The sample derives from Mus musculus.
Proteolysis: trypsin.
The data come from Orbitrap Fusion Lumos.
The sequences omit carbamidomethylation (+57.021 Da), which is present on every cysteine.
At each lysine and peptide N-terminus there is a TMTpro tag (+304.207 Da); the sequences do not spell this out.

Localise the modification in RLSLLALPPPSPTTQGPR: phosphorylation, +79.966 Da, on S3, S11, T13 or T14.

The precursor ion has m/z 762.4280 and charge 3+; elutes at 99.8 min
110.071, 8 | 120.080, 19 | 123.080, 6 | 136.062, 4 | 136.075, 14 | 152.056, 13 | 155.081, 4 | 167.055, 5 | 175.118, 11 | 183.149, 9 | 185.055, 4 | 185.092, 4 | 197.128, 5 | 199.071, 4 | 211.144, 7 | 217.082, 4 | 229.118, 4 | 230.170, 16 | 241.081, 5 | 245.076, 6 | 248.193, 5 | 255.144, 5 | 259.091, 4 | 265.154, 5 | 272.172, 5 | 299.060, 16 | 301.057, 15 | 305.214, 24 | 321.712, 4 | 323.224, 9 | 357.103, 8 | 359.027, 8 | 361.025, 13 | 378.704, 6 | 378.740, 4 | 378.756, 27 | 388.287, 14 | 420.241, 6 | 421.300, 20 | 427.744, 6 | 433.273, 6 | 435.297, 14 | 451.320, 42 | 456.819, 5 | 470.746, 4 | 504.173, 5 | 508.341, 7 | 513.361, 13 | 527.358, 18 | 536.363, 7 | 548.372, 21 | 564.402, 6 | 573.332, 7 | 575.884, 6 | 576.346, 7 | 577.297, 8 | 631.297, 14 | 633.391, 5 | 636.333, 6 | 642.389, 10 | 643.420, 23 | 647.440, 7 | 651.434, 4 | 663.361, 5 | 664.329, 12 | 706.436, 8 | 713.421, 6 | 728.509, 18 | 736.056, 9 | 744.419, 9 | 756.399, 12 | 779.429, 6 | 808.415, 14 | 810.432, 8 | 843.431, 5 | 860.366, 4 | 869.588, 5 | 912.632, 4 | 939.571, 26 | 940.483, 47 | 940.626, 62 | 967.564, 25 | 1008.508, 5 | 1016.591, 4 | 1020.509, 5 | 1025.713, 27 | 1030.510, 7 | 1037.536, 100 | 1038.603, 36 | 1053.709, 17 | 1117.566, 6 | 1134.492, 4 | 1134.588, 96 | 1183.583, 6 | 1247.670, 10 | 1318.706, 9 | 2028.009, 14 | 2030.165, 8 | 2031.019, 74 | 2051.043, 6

It is on S3, making the peptide RLS(ph)LLALPPPSPTTQGPR. With the modification on S3 there is a fit to y9 at 940.483, y10 at 1037.536 and y11 at 1134.588; with it on S11 there is not. The signal assigned to y9 at 940.483, y10 at 1037.536 and y11 at 1134.588 is compatible with S3 and not with T13. Supporting ion data: y9 at 940.483, y10 at 1037.536 and y11 at 1134.588. Fit: S3, not T14.

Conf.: 99%
Peak labels:
ion	m/z
internal-GP	155.081
y1	175.118
internal-LP-CO	183.149
internal-PS	185.092
internal-LP	211.144
y2-NH3	255.144
y2	272.172
intact tag	305.214
y7++	378.704
b4-H3PO4++	378.756
b4++	427.744
b5-H3PO4++	435.297
y9++	470.746
b7-H3PO4++	527.358
b8-H3PO4++	575.884
b7++	576.346
internal-PPPSPT	577.297
b3-H3PO4	643.420
y7	756.399
y8	843.431
b5-H3PO4	869.588
a5	939.571
y9	940.483
b6-H3PO4	940.626
b5	967.564
y10-NH3	1020.509
y10	1037.536
b6	1038.603
b7-H3PO4	1053.709
y11-NH3	1117.566
y11	1134.588
y12	1247.670
y13	1318.706